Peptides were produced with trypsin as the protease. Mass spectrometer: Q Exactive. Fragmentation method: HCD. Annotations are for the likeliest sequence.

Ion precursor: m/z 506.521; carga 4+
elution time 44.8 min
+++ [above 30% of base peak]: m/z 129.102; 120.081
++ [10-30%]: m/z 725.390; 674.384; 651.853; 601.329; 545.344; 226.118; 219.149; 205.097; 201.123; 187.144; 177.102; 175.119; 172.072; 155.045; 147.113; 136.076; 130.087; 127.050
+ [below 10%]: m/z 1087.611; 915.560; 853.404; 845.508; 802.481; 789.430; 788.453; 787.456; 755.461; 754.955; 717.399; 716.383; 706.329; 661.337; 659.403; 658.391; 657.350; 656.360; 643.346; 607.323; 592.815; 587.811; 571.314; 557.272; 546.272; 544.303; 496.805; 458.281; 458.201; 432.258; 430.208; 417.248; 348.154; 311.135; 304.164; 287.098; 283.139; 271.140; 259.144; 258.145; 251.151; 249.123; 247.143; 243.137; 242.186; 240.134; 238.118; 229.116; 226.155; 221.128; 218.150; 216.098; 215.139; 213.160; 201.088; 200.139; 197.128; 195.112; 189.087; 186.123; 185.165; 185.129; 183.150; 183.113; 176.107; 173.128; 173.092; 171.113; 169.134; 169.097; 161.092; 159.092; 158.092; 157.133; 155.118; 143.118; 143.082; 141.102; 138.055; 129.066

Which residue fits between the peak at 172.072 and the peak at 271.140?
The gap equals 99.068 and corresponds to valine (V), which has a residue mass of 99.068.

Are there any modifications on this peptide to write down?
No, none to report.

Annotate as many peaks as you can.
imm(F)	120.08
y1-H2O	129.10
y1-NH3	130.09
y1	147.11
b2-NH3	155.05
b2	172.07
y2-H2O	258.15
b3	271.14
internal NGD	287.10
internal VGF	304.16
b4-NH3	311.14
y3	432.26
b5-NH3	458.20
y7++	458.28
y9++	544.30
y4	545.34
b6-NH3	557.27
y10-NH3++	592.82
y10++	601.33
y11-NH3++	643.35
y11++	651.85
y5-NH3	657.35
y5	674.38
y12-H2O++	716.38
y12++	725.39
y6	802.48
y7	915.56
y9	1087.61

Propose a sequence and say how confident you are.
  GNVGFVFTNGDLKEIREK (0.99)

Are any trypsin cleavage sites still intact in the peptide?
Count: 2. Location: after K13 and R16.

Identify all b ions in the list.
b2 and b3.